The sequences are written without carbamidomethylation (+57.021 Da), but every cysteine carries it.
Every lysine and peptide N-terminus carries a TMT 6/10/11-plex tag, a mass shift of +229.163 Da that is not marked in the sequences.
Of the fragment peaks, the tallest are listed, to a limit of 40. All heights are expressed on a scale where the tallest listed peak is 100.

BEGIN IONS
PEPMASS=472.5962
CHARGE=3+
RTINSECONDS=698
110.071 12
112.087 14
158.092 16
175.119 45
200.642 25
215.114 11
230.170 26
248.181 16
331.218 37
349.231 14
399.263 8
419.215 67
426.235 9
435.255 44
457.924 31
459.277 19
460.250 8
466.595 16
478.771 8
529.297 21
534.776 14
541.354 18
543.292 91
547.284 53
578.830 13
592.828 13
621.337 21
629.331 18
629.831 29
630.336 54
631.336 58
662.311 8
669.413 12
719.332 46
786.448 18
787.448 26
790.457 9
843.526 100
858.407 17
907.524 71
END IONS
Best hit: TPIRGN[Deamidated]SEVGR (0.99)
Mods: deamidation on N6
Share of listed intensity explained: 46%
Backbone bonds with an ion: 9 of 10
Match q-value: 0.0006
Measured neutral mass: 1414.767 Da
Order not shown by the fragments: P2-I3
Fragment matches: 175.119: y1+, 460.250: y4+, 547.284: y5+, 662.311: y6+, 719.332: y7+, 331.218: b1+, 541.354: b3+, 349.231: b4++, 435.255: b6++, 478.771: b7++, 543.292: b8++, 592.828: b9++, 621.337: b10++, 158.092: y1-NH3+, 215.114: y2-NH3+, 858.407: y8-NH3+, 534.776: b8-NH3++, 466.595: p-H2O+++, 112.087: R-NH3 immonium, 230.170: tag ion

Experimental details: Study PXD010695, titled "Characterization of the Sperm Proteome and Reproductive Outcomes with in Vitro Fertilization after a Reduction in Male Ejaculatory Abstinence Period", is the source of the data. Species of origin: Homo sapiens. Sample conditions: material: sperm from semen; clinical group: normal. Proteins were cut into peptides with trypsin. Acquisition details: instrument Orbitrap Fusion, fragmentation HCD.